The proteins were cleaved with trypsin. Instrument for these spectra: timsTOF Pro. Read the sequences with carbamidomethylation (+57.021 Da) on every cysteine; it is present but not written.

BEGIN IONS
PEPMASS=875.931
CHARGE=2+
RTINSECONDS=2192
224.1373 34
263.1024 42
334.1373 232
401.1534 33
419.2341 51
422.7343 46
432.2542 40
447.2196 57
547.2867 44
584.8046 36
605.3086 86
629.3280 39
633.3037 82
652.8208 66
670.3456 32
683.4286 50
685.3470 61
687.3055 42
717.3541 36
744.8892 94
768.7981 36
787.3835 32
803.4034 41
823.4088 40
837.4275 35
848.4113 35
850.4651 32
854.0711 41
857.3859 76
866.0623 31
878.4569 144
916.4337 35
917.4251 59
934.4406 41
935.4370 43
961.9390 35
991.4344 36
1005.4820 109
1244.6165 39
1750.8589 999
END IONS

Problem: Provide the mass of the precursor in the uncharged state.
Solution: 1749.847 Da [(m/z − 1.00728) × 2].

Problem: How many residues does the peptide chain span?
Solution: Length: 14 residues.

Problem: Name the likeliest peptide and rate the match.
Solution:
1. FDALWLASYHDERK, almost certain, 99%

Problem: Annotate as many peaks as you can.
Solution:
ion	m/z
b2	263.1024
b3	334.1373
y3	432.2542
b4	447.2196
y4	547.2867
a5	605.3086
b5	633.3037
y10++	652.8208
y12++	744.8892
y7-H2O	916.4337
y7-NH3	917.4251
y7	934.4406
y7 13C	935.4370
y8	1005.4820
precursor	1750.8589

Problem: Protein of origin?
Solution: Hypoxanthine-guanine phosphoribosyltransferase (CCNA_02297, A0A0H3CA25), residues 81 to 94.

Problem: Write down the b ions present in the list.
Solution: b2, b3, b4 and b5.

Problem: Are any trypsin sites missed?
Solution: 1 altogether: after R13.

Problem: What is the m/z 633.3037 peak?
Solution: Ion: b5. m/z: 633.3037. Corresponds to the first 5 residues (FDALW), charge 1+.